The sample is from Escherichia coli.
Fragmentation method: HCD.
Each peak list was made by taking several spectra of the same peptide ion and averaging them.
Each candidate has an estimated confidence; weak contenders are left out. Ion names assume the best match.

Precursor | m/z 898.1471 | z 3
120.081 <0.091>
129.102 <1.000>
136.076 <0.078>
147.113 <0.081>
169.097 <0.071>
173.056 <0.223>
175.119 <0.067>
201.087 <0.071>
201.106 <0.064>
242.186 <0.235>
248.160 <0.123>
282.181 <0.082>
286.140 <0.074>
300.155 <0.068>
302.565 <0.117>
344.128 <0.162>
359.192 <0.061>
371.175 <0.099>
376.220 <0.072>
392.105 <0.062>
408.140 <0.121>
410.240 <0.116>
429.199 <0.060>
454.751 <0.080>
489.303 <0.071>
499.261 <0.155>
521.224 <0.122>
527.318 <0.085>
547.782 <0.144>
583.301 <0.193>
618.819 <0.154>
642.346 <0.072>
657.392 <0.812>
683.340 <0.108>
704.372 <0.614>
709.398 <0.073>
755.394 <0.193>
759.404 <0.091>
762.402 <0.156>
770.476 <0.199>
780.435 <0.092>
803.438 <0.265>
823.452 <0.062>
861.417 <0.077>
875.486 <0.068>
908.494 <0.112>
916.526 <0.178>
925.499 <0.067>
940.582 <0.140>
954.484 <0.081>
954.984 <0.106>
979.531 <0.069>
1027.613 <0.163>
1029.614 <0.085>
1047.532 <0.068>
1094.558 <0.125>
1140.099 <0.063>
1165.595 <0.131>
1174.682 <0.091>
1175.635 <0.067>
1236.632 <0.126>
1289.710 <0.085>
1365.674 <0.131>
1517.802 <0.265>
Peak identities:
- F immonium, 120.08
- y1-H2O+, 129.10
- Y immonium, 136.08
- y1+, 147.11
- b1+, 173.06
- y2+, 248.16
- IPA internal, 282.18
- b2+, 286.14
- PMD internal, 344.13
- y3-NH3+, 359.19
- y3+, 376.22
- DYE internal, 408.14
- PALQ internal, 410.24
- y4+, 489.30
- LDYE internal, 521.22
- b4+, 527.32
- b5+, 642.35
- y6+, 657.39
- y14++, 759.40
- y7+, 770.48
- y15++, 823.45
- y9+, 940.58
- y10+, 1027.61
- b8+, 1047.53
- y20++, 1140.10
- y11+, 1174.68
- b9+, 1175.64
- y12+, 1289.71
- y14+, 1517.80
Ranked matches:
- (carb)-ELKLDYELKPMDFSGIIPALQTK	98%
Mods: carbamylation on the N-terminus | Chemical formula: C123H198N28O37S | Explained intensity: 51% | Protein's organism: Escherichia coli | Stretches of unproven order: Y6-L8, P10-M11, G15-I16, P18-A19